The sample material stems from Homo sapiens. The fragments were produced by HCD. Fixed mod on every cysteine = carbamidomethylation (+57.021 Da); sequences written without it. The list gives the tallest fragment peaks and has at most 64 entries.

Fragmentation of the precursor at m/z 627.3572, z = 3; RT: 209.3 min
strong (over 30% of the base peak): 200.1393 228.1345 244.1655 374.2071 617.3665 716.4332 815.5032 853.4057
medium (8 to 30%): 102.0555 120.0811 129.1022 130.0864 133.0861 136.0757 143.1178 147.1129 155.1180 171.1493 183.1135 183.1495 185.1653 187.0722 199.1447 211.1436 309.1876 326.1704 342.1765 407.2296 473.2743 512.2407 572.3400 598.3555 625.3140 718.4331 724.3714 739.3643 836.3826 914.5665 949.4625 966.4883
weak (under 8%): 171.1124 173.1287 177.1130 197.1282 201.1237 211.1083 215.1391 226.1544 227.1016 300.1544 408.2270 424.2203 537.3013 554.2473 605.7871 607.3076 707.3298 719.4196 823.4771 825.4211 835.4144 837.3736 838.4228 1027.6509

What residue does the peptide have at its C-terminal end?
Lysine, symbol K.

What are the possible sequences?
NLNPDLGELVVVPLYPK - confident, 99%

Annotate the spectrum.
{"147.1129": "y1", "244.1655": "y2", "407.2296": "y3", "617.3665": "y5", "309.1876": "y5^2+", "716.4332": "y6", "815.5032": "y7", "914.5665": "y8", "1027.6509": "y9", "228.1345": "b2", "342.1765": "b3", "724.3714": "b7", "853.4057": "b8", "966.4883": "b9", "129.1022": "y1-H2O", "130.0864": "y1-NH3", "226.1544": "y2-H2O", "598.3555": "y11-H2O^2+", "211.1083": "b2-NH3", "707.3298": "b7-NH3", "836.3826": "b8-NH3", "949.4625": "b9-NH3", "200.1393": "a2", "143.1178": "LG-CO internal", "171.1124": "LG internal", "171.1493": "VV-CO internal", "183.1495": "PL-CO internal", "187.0722": "GE internal", "197.1282": "VP internal", "199.1447": "VV internal", "211.1436": "PL internal", "300.1544": "LGE internal", "326.1704": "PDL internal", "374.2071": "PLY internal", "473.2743": "VPLY internal", "102.0555": "imm E", "136.0757": "imm Y"}

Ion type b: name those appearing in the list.
b2, b3, b7, b8 and b9.

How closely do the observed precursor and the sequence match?
From the calculated m/z, 627.3558, an error of +2.3 ppm follows.

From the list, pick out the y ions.
y1, y2, y3, y5, y6, y7, y8 and y9.

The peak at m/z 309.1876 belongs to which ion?
The m/z 309.1876 peak is y5^2+, meaning the last 5 residues (PLYPK), charge 2+.